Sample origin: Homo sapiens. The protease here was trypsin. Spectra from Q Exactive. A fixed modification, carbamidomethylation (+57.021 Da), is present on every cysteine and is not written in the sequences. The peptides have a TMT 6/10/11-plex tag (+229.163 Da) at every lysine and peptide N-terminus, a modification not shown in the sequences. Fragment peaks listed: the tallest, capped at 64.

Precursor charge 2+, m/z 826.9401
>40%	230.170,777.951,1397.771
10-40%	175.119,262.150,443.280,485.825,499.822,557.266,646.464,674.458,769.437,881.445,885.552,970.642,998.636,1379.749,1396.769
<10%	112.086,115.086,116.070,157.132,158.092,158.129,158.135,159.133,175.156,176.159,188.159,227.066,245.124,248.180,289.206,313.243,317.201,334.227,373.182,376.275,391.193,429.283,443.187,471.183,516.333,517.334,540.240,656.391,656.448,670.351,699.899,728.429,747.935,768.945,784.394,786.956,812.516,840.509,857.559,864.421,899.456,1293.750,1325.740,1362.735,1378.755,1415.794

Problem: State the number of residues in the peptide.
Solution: Peptide length = 10 residues.

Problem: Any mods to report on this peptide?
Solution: The answer is yes: phosphorylation on S7.

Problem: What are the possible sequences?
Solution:
* SKPNLPS[+79.9663]ESR (prob. 99%)

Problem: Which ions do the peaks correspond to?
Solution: 112.086 imm(R-NH3) | 158.092 y(1)-NH3 | 175.119 y(1) | 230.170 whole tag | 245.124 y(2)-NH3 | 262.150 y(2) | 289.206 a(1) | 317.201 b(1) | 373.182 y(3)-H2O | 391.193 y(3) | 499.822 b(5)²⁺ | 557.266 y(5)-H3PO4 | 646.464 a(2) | 656.448 b(2)-H2O | 670.351 y(6)-H3PO4 | 674.458 b(2) | 777.951 precursor-H3PO4²⁺ | 784.394 y(7)-H3PO4 | 857.559 a(4) | 881.445 y(8)-H3PO4 | 885.552 b(4) | 970.642 a(5) | 998.636 b(5) | 1293.750 b(8)-H3PO4

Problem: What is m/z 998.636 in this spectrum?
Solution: The peak at m/z 998.636 comes from b(5), that is, the first 5 residues (SKPNL), charge 1+.

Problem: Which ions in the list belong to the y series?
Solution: y1, y2 and y3.

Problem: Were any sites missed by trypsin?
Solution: None.